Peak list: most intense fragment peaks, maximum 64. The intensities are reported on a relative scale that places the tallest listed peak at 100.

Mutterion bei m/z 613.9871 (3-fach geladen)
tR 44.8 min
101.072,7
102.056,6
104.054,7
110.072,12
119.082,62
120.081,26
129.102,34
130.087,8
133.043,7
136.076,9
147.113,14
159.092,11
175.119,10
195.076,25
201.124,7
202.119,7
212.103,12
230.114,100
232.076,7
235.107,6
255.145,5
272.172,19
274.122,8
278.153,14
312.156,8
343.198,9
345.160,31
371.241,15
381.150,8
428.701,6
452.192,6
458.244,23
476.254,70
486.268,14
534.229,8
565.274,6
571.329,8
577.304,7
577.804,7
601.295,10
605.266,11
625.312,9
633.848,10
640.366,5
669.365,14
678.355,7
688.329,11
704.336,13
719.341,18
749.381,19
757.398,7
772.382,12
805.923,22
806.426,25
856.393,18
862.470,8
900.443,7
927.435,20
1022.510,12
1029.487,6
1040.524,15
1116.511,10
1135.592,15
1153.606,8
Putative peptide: TQLC(+57.02)ALLLAHGADPTMK (99%)
Modified residues: carbamidomethylation on C4
Chemical formula: C79H134N22O24S2
Monoisotopic mass: 1838.9383 Da
Taxon: Homo sapiens
Ions assigned: 101.072: immonium Q | 104.054: immonium M | 110.072: immonium H | 129.102: y1-H2O | 130.087: y1-NH3 | 133.043: immonium C(cam) | 147.113: y1 | 202.119: a2 | 212.103: b2-H2O | 230.114: b2 | 232.076: int(C(+57.02)A) | 274.122: int(LC(+57.02)) | 278.153: y2 | 343.198: b3 | 345.160: int(LC(+57.02)A) | 381.150: int(HGAD) | 428.701: y8 2+ | 458.244: y4-H2O | 476.254: y4 | 577.304: y11 2+ | 577.804: y11 2+ isotope | 633.848: y12 2+ | 669.365: y13 2+ | 719.341: y7 | 749.381: y14 2+ | 805.923: y15 2+ | 806.426: y15 2+ isotope | 856.393: y8 | 927.435: y9 | 1022.510: y10-H2O | 1040.524: y10 | 1135.592: y11-H2O | 1153.606: y11

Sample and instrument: Sample origin: Homo sapiens. Protein cleavage by trypsin. Fragmentation by HCD.